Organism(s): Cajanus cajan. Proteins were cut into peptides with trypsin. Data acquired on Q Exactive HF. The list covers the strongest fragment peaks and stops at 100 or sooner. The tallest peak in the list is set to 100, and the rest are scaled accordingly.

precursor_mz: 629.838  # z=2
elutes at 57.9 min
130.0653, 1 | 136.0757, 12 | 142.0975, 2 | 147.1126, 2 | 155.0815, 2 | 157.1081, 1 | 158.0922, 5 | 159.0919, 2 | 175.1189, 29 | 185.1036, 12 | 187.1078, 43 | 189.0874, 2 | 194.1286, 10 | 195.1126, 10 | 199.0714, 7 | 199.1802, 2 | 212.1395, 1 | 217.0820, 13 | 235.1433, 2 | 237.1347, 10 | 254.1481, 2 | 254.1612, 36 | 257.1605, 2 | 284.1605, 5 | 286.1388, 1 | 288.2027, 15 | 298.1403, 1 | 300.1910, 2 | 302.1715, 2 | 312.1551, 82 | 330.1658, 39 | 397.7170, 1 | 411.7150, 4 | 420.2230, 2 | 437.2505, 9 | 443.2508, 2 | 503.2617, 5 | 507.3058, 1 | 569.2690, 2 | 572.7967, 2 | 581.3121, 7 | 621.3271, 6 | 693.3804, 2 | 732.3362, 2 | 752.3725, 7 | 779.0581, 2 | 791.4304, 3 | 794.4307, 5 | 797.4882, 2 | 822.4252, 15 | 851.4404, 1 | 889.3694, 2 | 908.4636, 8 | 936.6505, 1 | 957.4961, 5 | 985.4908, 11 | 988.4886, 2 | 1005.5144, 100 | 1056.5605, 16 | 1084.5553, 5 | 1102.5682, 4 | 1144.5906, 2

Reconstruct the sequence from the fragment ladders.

Neutral precursor mass: 1257.661 Da, from m/z 629.838 at charge 2+.

y series, C-terminal residue first, counted from water plus a proton (19.018):
y1 175.1189: +156.1011 = R
y3 437.2505: +262.1316 = a gap that may be V + Y (this step gives no order)
y5 752.3725: +315.1220 = a gap that may be E + W (this step gives no order)
y6 851.4404: +99.0679 = V
y7 908.4636: +57.0232 = G
y8 1005.5144: +97.0508 = P
What is left from the last y ion to MH+: 253.15 = a gap that may be P + R (this step gives no order)

b series (read from the N-terminus; start 1.007, a proton):
b2 254.1612: +253.1539 = a gap that may be P + R (this step gives no order)
b 507.3058: +253.1446 = a gap that may be P + R (this step gives no order)
b 693.3804: +186.0746 = W
b 822.4252: +129.0448 = E
b 985.4908: +163.0656 = Y
b 1084.5553: +99.0645 = V
Delta (MH+ - H2O - last b): 156.10 = R

Reading, N- to C-terminus: [253.1539 Da]PGVWEYVR (unresolved stretches are given as masses).

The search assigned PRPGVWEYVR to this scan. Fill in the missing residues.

253.1539 Da is PR, whose residues add up to 253.154.
Total: 1257.662 Da calculated, 1257.661 Da from the precursor.

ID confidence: high
Ion assignments: 1005.5144 [y8] | 254.1612 [b2] | 175.1189 [y1] | 1056.5605 [a9] | 822.4252 [b7] | 136.0757 [Y immonium] | 985.4908 [b8] | 237.1347 [b2-17] | 437.2505 [y3] | 908.4636 [y7] | 752.3725 [y5] | 581.3121 [y9^2] | 621.3271 [precursor-17^2] | 794.4307 [a7] | 957.4961 [a8] | 158.0922 [y1-17] | 1084.5553 [b9] | 503.2617 [y8^2] | 411.7150 [b7^2] | 569.2690 [internal PGVWE] | 693.3804 [b6] | 572.7967 [y9-17^2] | 732.3362 [internal PGVWEY] | 988.4886 [y8-17] | 1144.5906 [y9-17] | 254.1481 [internal PGV] | 159.0919 [W immonium] | 155.0815 [internal PG] | 257.1605 [y2-17] | 420.2230 [y3-17] | 507.3058 [b5] | 851.4404 [y6] | 157.1081 [y1-18]